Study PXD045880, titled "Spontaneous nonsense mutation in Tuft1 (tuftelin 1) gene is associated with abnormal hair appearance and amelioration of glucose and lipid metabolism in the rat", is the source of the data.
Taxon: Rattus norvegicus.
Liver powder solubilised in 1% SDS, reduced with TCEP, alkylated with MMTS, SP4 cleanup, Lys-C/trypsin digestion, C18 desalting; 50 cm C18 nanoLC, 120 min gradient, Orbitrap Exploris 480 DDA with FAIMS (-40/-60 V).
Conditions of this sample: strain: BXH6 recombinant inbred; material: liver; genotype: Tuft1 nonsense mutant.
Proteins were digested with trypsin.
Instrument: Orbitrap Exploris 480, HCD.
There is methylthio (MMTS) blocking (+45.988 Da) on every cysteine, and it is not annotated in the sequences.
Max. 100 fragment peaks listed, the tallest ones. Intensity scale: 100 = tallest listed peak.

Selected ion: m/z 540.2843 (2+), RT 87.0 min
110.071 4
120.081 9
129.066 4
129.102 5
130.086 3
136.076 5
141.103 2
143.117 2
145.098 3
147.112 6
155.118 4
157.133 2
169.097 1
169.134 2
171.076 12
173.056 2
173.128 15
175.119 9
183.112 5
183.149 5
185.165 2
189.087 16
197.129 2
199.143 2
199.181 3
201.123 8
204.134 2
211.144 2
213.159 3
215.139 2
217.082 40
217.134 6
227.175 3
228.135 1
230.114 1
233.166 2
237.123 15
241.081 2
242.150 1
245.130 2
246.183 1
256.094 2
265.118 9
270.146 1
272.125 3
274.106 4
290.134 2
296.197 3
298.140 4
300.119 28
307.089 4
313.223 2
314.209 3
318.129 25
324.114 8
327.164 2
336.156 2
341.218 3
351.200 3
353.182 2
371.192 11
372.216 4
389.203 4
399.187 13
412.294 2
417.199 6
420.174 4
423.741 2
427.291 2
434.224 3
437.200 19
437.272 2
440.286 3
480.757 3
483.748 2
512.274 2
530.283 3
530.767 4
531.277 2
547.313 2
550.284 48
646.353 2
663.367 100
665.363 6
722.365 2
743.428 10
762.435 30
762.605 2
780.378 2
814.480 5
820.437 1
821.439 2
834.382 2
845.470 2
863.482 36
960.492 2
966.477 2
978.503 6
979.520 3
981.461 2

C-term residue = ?
R, arginine.

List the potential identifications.
TDTVIILCR (0.99)

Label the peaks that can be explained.
173.128  internal-TV-CO
175.119  y1
183.112  internal-TV-H2O
185.165  internal-VI-CO
189.087  a2
199.181  internal-II-CO
201.123  internal-TV
213.159  internal-VI
217.082  b2
227.175  internal-II
290.134  a3
296.197  internal-TVI-H2O
300.119  b3-H2O
307.089  y2-NH3
314.209  internal-TVI
318.129  b3
324.114  y2
389.203  a4
399.187  b4-H2O
417.199  b4
420.174  y3-NH3
427.291  internal-TVII
437.200  y3
480.757  y8-H2O 2+
512.274  b5-H2O
530.283  b5
531.277  precursor-H2O 2+
550.284  y4
663.367  y5
762.435  y6
845.470  y7-H2O
863.482  y7
960.492  y8-H2O
978.503  y8

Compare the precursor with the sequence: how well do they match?
Taking 540.2830 as the calculated m/z, the error equals +2.4 ppm.